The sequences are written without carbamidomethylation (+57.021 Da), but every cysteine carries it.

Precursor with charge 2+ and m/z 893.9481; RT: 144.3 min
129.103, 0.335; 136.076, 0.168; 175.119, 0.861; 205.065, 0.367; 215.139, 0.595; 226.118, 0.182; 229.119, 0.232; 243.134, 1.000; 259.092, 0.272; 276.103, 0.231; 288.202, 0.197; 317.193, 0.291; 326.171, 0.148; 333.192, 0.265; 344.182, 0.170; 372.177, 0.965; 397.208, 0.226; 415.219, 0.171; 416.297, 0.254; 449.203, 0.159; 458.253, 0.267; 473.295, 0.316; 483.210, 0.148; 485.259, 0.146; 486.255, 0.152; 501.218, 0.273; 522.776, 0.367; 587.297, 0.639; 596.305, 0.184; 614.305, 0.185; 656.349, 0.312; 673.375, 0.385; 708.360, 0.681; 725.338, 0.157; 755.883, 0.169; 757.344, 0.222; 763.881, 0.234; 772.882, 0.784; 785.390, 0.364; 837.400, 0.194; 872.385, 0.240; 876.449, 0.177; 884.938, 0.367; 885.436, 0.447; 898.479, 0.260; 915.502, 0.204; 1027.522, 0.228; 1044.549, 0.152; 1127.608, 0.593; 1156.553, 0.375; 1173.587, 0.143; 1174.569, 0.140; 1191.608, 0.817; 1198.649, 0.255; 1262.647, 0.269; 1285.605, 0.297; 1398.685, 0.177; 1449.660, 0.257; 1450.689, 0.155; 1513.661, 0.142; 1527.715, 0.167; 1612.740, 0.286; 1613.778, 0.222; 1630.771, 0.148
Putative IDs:
1. IEELEEELEAERAAR - about even
2. IEELEEEIEAERAAR - about even
Neutral mass: 1785.882 Da
Peaks accounted for for the leading candidate: 175.119 -> y1, 215.139 -> a2, 243.134 -> b2, 259.092 -> int(EE), 317.193 -> y3, 344.182 -> a3, 372.177 -> b3, 458.253 -> y8++, 473.295 -> y4, 485.259 -> b4, 501.218 -> int(EELE), 522.776 -> y9++, 587.297 -> y10++, 614.305 -> b5, 656.349 -> y6-NH3, 673.375 -> y6, 708.360 -> y12++, 725.338 -> b6-H2O, 763.881 -> y13-H2O++, 772.882 -> y13++, 785.390 -> y7-NH3, 837.400 -> y14++, 872.385 -> b7, 884.938 -> precursor-H2O++, 885.436 -> precursor-NH3++, 898.479 -> y8-NH3, 915.502 -> y8, 1027.522 -> y9-NH3, 1044.549 -> y9, 1156.553 -> y10-NH3, 1173.587 -> y10, 1285.605 -> y11-NH3, 1398.685 -> y12-NH3

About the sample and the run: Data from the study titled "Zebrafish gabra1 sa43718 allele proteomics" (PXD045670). The sample originates from Danio rerio. The peptides result from digestion with trypsin. Recorded on Q Exactive.